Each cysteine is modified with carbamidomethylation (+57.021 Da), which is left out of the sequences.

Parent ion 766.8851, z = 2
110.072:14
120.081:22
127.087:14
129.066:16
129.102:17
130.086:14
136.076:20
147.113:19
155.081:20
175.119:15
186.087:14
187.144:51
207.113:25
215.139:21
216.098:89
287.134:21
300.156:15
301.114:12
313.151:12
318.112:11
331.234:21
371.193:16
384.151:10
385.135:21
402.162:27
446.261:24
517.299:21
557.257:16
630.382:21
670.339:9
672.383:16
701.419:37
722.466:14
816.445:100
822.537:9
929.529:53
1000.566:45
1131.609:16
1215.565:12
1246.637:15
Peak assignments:
129.10  y_1-H2O
130.09  y_1-NH3
147.11  y_1
186.09  internal NA
216.10  b_2
287.13  b_3
300.16  internal ALN(deam)
301.11  internal NAD
318.11  internal ADM
331.23  y_3
371.19  internal ALN(deam)A
384.15  b_4-H2O
385.14  b_4-NH3
402.16  b_4
446.26  y_4
517.30  y_5
630.38  y_6
701.42  y_7
816.45  y_8
929.53  y_9
1000.57  y_10
1131.61  y_11
1246.64  y_12
Possible peptides:
#1 TNADMALN(deam)ALADALK: 99%
Modifications: deamidation on N8 | Monoisotopic mass: 1531.7552 Da | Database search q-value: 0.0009 | Observed mass: 1531.756 Da | Residues the ladder does not order: T1-N2, A13-L14

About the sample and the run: Species: Dicentrarchus labrax. The sample: material: liver; time: 85 days of feeding. Protein cleavage by trypsin. Measured on Q Exactive.